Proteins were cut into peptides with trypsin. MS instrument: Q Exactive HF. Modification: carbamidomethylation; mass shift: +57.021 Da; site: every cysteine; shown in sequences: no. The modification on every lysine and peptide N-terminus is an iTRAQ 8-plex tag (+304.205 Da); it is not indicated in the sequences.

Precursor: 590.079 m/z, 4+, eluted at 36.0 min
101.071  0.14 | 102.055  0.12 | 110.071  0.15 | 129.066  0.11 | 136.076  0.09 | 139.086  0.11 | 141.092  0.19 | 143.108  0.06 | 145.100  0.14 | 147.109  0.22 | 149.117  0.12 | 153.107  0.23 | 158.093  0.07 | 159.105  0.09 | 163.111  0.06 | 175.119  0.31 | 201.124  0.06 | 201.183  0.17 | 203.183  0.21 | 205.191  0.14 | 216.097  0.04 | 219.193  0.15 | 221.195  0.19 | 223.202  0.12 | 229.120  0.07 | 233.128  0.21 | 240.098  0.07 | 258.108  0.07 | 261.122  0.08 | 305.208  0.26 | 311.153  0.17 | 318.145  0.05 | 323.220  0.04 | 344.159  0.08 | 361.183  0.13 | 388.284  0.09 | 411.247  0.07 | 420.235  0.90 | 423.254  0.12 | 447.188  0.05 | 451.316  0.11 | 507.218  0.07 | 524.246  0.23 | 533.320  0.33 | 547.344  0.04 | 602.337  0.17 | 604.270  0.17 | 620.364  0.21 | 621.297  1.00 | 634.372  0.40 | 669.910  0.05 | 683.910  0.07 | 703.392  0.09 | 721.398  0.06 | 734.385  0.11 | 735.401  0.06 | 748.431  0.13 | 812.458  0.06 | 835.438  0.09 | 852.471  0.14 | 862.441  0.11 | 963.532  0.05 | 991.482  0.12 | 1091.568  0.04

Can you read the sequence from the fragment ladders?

The neutral mass is 2356.287 Da for the 4+ precursor at m/z 590.079.

y series, read from the C-terminus, starting from water plus a proton (19.018):
y1 175.119: +156.101 = R
y ion 361.183: +186.064 = a gap that could be W, or A + D, or E + G
y ion 524.246: +163.063 = Y
y ion 621.297: +97.051 = P
y ion 734.385: +113.088 = L/I
y ion 862.441: +128.056 = Q
y ion 991.482: +129.041 = E
Remainder from the last y ion to MH+: 1365.81 = a gap that this step does not resolve

b ladder, starting at 1.007 for a proton, read from the N-terminus:
b1 420.235: +419.228 = D with the terminal +304.21
b2 533.320: +113.085 = L/I
b3 620.364: +87.044 = S
b4 721.398: +101.034 = T
b5 835.438: +114.040 = N

Across the two ladders, b 835.438 to the complement of y 991.482: 531.38 = a gap that could be K(+304.21) + V

Result: DLSTN[531.38 Da]EQLPY[186.064 Da]R, incomplete where a mass is shown. I and L are not distinguished.

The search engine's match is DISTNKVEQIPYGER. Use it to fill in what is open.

531.38: K(itraq8)V, 531.369 by calculation
186.064: GE, 186.064 by calculation
Calculated mass 2356.285 Da; observed 2356.287 Da.

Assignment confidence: confident
Marked peaks: 101.071 -> Q immonium, 102.055 -> E immonium, 136.076 -> Y immonium, 158.093 -> y1-17, 175.119 -> y1, 201.124 -> internal IS, 216.097 -> internal TN, 229.120 -> internal VE, 233.128 -> internal PY-28, 240.098 -> internal EQ-18, 258.108 -> internal EQ, 261.122 -> internal PY, 311.153 -> y5^2, 318.145 -> internal PYG, 344.159 -> y3-17, 361.183 -> y3, 420.235 -> b1, 447.188 -> internal PYGE, 507.218 -> y4-17, 524.246 -> y4, 533.320 -> b2, 602.337 -> b3-18, 604.270 -> y5-17, 620.364 -> b3, 621.297 -> y5, 634.372 -> b6^2, 683.910 -> b7^2, 703.392 -> b4-18, 721.398 -> b4, 734.385 -> y6, 748.431 -> b8^2, 812.458 -> b9^2, 835.438 -> b5, 862.441 -> y7, 991.482 -> y8